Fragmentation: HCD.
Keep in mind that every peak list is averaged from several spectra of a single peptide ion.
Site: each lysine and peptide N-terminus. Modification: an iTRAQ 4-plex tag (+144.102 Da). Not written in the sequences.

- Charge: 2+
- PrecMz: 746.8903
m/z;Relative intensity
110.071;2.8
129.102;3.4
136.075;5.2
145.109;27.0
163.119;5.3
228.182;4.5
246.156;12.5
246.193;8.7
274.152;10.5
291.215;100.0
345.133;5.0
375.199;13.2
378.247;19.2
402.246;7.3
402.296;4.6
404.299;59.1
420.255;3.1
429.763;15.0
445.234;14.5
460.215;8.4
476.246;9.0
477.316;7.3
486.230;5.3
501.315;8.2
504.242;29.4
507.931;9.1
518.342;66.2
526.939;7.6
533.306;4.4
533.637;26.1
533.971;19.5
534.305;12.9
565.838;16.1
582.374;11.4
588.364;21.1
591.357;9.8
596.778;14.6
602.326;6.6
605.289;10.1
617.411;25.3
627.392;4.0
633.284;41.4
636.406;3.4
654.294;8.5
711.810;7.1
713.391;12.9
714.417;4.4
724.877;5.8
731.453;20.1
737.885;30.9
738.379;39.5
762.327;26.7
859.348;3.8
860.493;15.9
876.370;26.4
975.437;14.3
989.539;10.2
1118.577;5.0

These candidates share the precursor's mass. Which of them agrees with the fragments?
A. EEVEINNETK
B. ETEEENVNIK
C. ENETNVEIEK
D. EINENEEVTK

ETEEENVNIK, option B. Matched b and y ion counts: 3 for A, 15 for B, 3 for C and 3 for D.

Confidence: confident
Fragment matches: 291.215 y1, 404.299 y2, 518.342 y3, 617.411 y4, 731.453 y5, 860.493 y6, 989.539 y7, 1118.577 y8, 274.152 b1, 375.199 b2, 504.242 b3, 633.284 b4, 762.327 b5, 876.370 b6, 975.437 b7, 501.315 y3-NH3, 486.230 b3-H2O, 859.348 b6-NH3, 246.156 a1, 476.246 a3, 605.289 a4, 737.885 precursor-H2O++, 738.379 precursor-NH3++, 145.109 cleaved tag